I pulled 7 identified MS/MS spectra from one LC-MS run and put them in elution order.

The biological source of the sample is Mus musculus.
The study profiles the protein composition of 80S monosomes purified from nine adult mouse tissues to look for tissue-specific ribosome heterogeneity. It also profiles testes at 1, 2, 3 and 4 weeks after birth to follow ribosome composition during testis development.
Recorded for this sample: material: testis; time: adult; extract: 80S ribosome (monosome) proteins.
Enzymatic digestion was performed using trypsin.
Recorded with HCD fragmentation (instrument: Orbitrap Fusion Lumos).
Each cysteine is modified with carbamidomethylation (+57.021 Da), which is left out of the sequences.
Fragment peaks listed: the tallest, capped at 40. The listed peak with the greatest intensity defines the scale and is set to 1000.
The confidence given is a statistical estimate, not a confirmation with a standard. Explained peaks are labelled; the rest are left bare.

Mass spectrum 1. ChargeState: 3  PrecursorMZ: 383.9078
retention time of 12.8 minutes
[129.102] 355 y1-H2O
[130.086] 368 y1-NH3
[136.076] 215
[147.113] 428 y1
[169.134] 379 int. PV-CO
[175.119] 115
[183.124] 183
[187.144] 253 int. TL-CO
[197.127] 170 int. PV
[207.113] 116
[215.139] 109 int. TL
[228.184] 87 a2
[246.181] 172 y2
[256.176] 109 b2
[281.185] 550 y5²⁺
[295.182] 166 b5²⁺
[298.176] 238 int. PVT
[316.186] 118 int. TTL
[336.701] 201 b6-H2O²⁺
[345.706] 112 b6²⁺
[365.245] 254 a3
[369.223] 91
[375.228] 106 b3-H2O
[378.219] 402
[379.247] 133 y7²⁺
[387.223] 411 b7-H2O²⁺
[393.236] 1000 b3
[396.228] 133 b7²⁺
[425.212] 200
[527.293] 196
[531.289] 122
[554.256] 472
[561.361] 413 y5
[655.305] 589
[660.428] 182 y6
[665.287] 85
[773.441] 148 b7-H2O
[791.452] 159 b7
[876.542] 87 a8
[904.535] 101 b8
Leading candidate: RVHPVTTLVK, probability 0.99
Theoretical neutral mass: 1148.7030 Da | Backbone bonds with an ion: 8 of 9 | Source protein: L-lactate dehydrogenase C chain (Ldhc, P00342)

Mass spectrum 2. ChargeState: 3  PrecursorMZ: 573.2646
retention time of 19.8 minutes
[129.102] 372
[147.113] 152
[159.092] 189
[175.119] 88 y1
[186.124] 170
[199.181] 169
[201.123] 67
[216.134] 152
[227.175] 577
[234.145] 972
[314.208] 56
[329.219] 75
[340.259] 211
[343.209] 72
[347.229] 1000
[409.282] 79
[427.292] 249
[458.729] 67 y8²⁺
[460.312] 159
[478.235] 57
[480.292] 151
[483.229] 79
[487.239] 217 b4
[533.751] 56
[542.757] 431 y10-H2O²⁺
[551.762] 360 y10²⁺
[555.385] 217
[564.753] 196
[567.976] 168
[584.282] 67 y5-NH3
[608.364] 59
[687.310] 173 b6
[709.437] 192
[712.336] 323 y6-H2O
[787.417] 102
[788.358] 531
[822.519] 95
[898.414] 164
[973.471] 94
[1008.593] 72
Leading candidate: KTCPEADVSEPQNSR, probability 0.90
Theoretical neutral mass: 1716.7737 Da | Backbone bonds with an ion: 5 of 14 | Source protein: Protein phosphatase EYA4 (Eya4, Q9Z191)

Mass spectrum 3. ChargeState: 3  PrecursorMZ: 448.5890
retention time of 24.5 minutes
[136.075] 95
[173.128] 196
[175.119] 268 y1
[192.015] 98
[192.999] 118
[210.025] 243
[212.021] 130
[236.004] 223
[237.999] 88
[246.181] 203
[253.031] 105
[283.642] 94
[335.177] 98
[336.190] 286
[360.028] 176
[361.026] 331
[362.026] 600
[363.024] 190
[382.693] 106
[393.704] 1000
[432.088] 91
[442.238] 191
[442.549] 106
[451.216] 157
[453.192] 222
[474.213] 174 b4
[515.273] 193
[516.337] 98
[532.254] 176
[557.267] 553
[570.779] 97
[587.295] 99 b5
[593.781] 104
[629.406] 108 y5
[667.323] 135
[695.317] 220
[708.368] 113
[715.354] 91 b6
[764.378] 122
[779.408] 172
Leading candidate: RGEMLQLVNKR, probability 0.90
Theoretical neutral mass: 1342.7503 Da | Backbone bonds with an ion: 4 of 10 | Source protein: MCG1035416 (mCG_1035416, A0ABJ3HKR0)

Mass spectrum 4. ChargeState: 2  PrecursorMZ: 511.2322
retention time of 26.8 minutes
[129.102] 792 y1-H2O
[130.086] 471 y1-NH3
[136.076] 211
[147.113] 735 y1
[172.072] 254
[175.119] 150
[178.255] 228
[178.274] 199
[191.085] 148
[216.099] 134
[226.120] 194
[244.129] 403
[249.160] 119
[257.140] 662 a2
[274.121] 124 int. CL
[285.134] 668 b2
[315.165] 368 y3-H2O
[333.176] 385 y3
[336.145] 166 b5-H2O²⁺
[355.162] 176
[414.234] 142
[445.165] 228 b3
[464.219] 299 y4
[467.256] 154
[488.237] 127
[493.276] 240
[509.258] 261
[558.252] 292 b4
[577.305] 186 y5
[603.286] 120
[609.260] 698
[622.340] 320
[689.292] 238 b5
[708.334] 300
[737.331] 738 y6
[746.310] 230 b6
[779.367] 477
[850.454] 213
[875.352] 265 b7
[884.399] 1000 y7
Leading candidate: HFCLMGEK, probability 0.99
Theoretical neutral mass: 1020.4521 Da | Backbone bonds with an ion: 7 of 7

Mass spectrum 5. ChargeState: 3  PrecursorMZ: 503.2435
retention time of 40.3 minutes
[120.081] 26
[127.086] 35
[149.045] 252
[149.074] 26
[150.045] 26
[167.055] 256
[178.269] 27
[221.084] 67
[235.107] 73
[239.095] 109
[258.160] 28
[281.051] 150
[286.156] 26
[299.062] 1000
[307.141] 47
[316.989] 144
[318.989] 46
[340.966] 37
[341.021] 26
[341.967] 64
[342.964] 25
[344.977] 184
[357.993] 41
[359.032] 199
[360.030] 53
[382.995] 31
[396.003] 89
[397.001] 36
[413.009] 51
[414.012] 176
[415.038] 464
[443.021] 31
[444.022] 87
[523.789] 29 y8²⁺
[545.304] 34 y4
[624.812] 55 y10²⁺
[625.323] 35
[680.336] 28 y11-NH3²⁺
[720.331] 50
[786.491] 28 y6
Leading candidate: MQSDMEKIQELR, probability 0.90
Theoretical neutral mass: 1506.7170 Da | Backbone bonds with an ion: 4 of 11 | Source protein: Zinc finger protein RFP (Trim27, Q62158)

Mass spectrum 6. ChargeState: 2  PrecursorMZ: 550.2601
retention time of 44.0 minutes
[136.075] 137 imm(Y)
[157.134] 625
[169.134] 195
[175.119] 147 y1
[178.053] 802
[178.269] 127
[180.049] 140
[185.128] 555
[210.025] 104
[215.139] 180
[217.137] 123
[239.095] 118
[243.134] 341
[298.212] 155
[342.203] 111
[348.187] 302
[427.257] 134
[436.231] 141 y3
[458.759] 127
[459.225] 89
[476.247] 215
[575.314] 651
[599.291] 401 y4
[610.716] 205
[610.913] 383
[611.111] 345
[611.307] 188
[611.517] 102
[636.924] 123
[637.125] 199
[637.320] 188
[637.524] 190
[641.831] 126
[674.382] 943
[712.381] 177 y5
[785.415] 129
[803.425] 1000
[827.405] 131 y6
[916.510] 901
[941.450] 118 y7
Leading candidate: ASNDLYNFR, probability 0.90
Theoretical neutral mass: 1098.5094 Da | Backbone bonds with an ion: 6 of 8 | Source protein: Cystatin-13 (Cst13, Q80ZN5)
Probable second peptide in the scan: ALLEVVQSGGK (2+, m/z 550.82): b2 185.13, b3 298.21, y4 348.19, b4 427.26, y5 476.25, y6 575.31, y7 674.38, y8 803.43, y9 916.51

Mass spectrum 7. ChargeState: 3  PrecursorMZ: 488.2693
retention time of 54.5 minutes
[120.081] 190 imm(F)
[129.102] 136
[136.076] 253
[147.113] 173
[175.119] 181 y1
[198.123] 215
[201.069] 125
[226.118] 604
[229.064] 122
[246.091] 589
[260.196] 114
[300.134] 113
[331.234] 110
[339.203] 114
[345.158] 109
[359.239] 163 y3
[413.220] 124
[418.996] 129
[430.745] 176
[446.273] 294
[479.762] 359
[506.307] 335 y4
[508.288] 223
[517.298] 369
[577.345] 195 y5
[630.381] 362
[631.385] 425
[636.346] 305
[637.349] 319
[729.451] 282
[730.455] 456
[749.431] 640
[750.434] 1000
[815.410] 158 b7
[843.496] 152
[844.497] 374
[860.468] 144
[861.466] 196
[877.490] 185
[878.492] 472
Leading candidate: KISEIEDAAFLAR, probability 0.90
Theoretical neutral mass: 1461.7827 Da | Backbone bonds with an ion: 5 of 12 | Source protein: Erlin-2 (Erlin2, Q8BFZ9)
Probable second peptide in the scan: MNVLADALK (2+, m/z 487.77): y1 147.11, b2 246.09, y2 260.20, y3 331.23, b3 345.16, y5 517.30, y6 630.38, y7 729.45, y8 843.50